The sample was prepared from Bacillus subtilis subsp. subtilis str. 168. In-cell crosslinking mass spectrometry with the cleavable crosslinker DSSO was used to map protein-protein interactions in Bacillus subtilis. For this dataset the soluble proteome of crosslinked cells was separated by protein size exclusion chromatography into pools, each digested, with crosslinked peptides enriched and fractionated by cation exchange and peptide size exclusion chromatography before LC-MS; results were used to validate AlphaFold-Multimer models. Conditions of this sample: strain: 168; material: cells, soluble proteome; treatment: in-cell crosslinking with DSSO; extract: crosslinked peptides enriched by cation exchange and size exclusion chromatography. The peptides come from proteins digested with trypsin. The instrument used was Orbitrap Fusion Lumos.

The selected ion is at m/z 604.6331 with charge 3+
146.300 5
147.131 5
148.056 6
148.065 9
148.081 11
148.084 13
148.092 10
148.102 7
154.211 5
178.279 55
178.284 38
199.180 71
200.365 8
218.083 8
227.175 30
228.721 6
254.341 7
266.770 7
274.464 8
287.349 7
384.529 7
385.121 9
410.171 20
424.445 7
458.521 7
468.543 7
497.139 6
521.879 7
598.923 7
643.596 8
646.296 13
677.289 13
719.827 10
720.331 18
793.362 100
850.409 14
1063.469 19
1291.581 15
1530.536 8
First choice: LIFFDIDGTIYDHDK
Posterior probability: 0.90
Competing matches: none close
Modified residues: none
Formula: C85H122N18O26
Monoisotopic mass: 1810.8778 Da
Precursor error: -0.2 ppm
Share of listed intensity explained: 47%
Backbone bonds with an ion: 5 of 14
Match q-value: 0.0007
Protein match: Putative phosphatase YkrA (ykrA, Q45494)
Protein positions: 5-19
Species: Bacillus subtilis
Residues whose order the peaks leave open: D5-I6, D7-I10, Y11-K15
Ion assignments:
146.300 5 unassigned
147.131 5 unassigned
148.056 6 unassigned
148.065 9 unassigned
148.081 11 unassigned
148.084 13 unassigned
148.092 10 unassigned
148.102 7 unassigned
154.211 5 unassigned
178.279 55 unassigned
178.284 38 unassigned
199.180 71 a2
200.365 8 unassigned
218.083 8 unassigned
227.175 30 b2
228.721 6 unassigned
254.341 7 unassigned
266.770 7 unassigned
274.464 8 unassigned
287.349 7 unassigned
384.529 7 unassigned
385.121 9 unassigned
410.171 20 int FFD
424.445 7 unassigned
458.521 7 unassigned
468.543 7 unassigned
497.139 6 unassigned
521.879 7 unassigned
598.923 7 unassigned
643.596 8 unassigned
646.296 13 y11(2+)
677.289 13 y5
719.827 10 y12(2+)
720.331 18 unassigned
793.362 100 y13(2+)
850.409 14 unassigned
1063.469 19 y9
1291.581 15 y11
1530.536 8 unassigned